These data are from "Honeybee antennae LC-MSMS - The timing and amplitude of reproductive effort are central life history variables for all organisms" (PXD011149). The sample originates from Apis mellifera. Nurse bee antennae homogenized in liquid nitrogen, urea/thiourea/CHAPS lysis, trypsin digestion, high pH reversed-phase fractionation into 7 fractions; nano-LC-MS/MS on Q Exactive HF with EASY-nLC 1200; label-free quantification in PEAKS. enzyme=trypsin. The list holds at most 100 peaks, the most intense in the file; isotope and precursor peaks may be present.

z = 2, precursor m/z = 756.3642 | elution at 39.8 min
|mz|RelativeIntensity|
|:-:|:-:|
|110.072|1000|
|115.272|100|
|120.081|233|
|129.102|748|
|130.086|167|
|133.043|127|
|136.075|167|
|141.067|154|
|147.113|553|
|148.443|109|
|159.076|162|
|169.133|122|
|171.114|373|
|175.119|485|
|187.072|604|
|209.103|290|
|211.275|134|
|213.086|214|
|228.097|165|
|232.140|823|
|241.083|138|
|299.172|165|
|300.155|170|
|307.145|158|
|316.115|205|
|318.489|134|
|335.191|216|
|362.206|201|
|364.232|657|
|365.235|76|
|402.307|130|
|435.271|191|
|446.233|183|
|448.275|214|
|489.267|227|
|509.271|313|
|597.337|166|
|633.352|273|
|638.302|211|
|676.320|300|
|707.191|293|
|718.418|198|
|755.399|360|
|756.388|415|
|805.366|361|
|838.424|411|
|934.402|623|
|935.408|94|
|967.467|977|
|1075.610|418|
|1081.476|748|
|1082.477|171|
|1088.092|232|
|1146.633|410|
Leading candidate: ADSGTLESLEFSQK
Estimated confidence: near certain
Modifications: none; Molecular formula: C64H102N16O26; Theoretical neutral mass: 1510.7151 Da; Mass error: -0.8 ppm; Share of listed intensity explained: 27%; Cleavages seen: 7 of 13; Residues whose order the peaks leave open: A1-D2, S3-L6, S8-L9, S12-Q13
Explained peaks:
mz,ion
120.081,immonium F
129.102,y1-H2O
130.086,y1-NH3
147.113,y1
159.076,a2
187.072,b2
362.206,y3
509.271,y4
638.302,y5
838.424,y7
967.467,y8
Probable co-eluting peptide: LGEEFEEETVDGR, charge 2, m/z 755.34; its peaks: b2 171.114, y1 175.119, y2 232.140, b3 300.155, y4 446.233, y6 676.320, y7 805.366, y9 1081.476